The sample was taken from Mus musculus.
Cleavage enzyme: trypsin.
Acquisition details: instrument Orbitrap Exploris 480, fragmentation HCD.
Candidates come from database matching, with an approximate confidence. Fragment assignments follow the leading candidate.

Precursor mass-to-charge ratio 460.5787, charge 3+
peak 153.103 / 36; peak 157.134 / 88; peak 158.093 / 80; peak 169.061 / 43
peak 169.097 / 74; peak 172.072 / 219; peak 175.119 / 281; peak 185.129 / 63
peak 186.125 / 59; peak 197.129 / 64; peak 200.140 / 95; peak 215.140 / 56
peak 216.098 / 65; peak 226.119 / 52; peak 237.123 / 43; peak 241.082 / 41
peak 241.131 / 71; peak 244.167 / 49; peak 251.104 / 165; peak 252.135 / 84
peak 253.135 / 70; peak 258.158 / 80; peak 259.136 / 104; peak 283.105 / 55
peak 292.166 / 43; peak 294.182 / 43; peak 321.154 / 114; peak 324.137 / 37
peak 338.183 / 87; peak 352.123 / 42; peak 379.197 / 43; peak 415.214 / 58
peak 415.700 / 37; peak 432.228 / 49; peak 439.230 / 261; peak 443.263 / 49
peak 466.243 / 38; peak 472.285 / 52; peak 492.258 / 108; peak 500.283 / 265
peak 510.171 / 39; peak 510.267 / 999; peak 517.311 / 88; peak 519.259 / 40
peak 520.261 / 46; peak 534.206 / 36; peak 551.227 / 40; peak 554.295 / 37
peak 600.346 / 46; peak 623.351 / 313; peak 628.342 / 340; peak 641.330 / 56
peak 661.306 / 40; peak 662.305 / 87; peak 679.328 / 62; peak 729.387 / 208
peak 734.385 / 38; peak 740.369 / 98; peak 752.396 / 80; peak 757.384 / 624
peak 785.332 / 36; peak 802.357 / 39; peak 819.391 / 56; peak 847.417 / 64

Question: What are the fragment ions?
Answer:
ion	m/z
y1	175.119
y2	338.183
y3	439.230
y4	510.267
y5	623.351
y6	752.396
b2	258.158
b3++	186.125
b4	500.283
b5	628.342
b6	757.384
b6++	379.197
y1-NH3	158.093
y2-NH3	321.154
y4-H2O	492.258
y6-H2O	734.385
b2-NH3	241.131
a4	472.285
a5	600.346
a6	729.387
internal-IA-CO	157.134
internal-IA	185.129

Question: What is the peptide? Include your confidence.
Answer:
#1 TRLEQEIATYR 99%